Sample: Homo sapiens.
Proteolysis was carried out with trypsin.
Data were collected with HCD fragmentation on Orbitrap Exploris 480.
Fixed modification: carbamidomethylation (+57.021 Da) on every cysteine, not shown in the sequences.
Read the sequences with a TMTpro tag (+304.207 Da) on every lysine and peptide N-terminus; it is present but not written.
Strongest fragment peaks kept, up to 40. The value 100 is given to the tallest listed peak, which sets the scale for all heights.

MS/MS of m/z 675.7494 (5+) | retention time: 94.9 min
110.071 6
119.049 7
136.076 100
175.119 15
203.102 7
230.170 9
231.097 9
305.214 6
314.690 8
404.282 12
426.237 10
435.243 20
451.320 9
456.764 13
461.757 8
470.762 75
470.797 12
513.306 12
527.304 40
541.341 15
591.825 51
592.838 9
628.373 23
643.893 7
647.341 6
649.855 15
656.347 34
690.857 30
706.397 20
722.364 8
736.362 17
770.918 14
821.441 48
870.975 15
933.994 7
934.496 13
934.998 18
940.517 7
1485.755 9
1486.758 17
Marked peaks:
mz,ion
175.119,y1
470.797,y5²⁺
649.855,y8²⁺
706.397,y9²⁺
770.918,y10²⁺
821.441,y11²⁺
870.975,y12²⁺
404.282,b1
541.341,b2
628.373,b3
314.690,b3²⁺
435.243,b6²⁺
940.517,b7
470.762,b7²⁺
527.304,b8²⁺
591.825,b9²⁺
656.347,b10²⁺
736.362,b11²⁺
426.237,b6-H2O²⁺
461.757,b7-H2O²⁺
647.341,b10-H2O²⁺
203.102,internal-TE-CO
231.097,internal-TE
110.071,imm(H)
136.076,imm(Y)
305.214,tag ion
Hits:
1. VHSPSGALEECYVTEIDQDKYAVR: very strong
Elemental formula: C135[13C]14H234N34[15N]4O48S
Calculated mass: 3373.7110 Da
Backbone bonds with an ion: 16 of 23
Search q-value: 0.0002
Source protein: Filamin-A (FLNA, P21333)
Position in protein: 2368-2391
Order not fixed by the main ion series: P4-G6, D17-D19, K20-V23